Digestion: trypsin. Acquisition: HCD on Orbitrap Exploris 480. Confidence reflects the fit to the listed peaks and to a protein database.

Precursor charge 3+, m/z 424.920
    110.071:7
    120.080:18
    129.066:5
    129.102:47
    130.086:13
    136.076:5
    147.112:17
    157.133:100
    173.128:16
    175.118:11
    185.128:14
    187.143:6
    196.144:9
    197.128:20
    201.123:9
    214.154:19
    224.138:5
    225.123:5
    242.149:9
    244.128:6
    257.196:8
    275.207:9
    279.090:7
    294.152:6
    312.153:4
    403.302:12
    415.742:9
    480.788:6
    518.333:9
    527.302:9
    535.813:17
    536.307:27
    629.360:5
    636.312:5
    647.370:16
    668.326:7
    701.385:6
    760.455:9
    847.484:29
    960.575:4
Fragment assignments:
ion	m/z
a2	157.133
y1-H2O	129.102
y7	847.484
y9-NH3 2+	536.307
IQ-CO internal	214.154
y1	147.112
y9-H2O 2+	535.813
LS-CO internal	173.128
y5	647.370
b2	185.128
y1-NH3	130.086
y3	403.302
IQ internal	242.149
LS internal	201.123
y2	275.207
y6	760.455
y4	518.333
y2-H2O	257.196
DK internal	244.128
y8 2+	480.788
y5-H2O	629.360
y8	960.575
Possible peptides:
  AIQLSLEDKKK	99%
Modifications: none; Molecular formula: C56H101N15O18; Order taken from the database: A1-I2